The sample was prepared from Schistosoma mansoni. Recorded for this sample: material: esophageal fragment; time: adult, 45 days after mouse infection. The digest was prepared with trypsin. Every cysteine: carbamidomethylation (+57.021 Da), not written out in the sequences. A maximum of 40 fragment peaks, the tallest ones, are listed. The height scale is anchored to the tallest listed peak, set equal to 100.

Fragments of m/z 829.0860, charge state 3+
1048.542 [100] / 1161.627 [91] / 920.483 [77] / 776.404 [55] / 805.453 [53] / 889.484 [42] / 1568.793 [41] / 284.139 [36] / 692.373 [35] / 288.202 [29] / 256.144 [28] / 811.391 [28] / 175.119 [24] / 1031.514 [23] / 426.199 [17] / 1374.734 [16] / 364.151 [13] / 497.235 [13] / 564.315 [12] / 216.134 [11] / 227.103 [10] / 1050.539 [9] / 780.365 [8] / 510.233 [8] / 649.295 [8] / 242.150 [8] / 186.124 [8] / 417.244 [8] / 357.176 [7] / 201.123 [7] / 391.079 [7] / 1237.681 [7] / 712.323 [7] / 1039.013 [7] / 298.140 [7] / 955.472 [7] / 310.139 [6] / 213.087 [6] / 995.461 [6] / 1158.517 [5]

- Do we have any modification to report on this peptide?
  No, none to report.

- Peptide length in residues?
  Residue count: 21.

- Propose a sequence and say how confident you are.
  ETPWPEAQATNVLQDIQFEIR
Probability: 99%

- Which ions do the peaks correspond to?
  * 175.12 = y_1
* 288.20 = y_2
* 417.24 = y_3
* 564.32 = y_4
* 692.37 = y_5
* 805.45 = y_6
* 920.48 = y_7
* 1048.54 = y_8
* 1161.63 = y_9
* 1374.73 = y_11
* 1031.51 = y_8-NH3
* 213.09 = b_2-H2O
* 310.14 = b_3-H2O
* 227.10 = int PE
* 242.15 = int LQ
* 256.14 = int PW-CO
* 284.14 = int PW
* 298.14 = int PEA
* 357.18 = int LQD
* 426.20 = int PEAQ
* 497.24 = int PEAQA
* 510.23 = int PWPE